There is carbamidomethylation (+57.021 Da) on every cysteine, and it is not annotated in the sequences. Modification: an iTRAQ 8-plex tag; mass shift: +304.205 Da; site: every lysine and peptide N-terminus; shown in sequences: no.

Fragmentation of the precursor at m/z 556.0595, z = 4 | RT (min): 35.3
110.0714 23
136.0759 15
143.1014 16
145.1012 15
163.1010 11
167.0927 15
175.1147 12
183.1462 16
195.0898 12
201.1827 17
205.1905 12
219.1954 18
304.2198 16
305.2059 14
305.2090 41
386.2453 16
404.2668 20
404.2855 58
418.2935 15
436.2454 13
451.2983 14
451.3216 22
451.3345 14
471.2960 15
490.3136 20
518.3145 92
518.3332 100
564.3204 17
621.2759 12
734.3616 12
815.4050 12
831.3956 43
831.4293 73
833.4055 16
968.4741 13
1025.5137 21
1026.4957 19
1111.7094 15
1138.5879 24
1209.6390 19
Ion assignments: H immonium 110.0714, b1 404.2855, b2 518.3332, y6 621.2759, y7 734.3616, y8 831.4293, y9 968.4741, y10 1025.5137, y11 1138.5879, y12 1209.6390
Possible sequences:
1) VNPLGGAVALGHPLGCTGAR (prob. 90%)
Modifications: only the fixed ones
Elemental formula: C89[13C]7H161N30[15N]O27S
Calculated mass: 2220.2104 Da
Explained intensity: 37%
Backbone bonds with an ion: 9 of 19
Protein: Acetyl-CoA acyltransferase 1 (ACAA1, A0ABI7WP67)
Residues: 368-387
Organism: Felis catus
Observed mass: 2220.209 Da
Residues whose order the peaks leave open: P3-V8, G15-R20

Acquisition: The sample was prepared from Felis catus. The sample: time: 7 days post-infection. Digestion enzyme: trypsin. Mass spectrometer: TripleTOF 5600.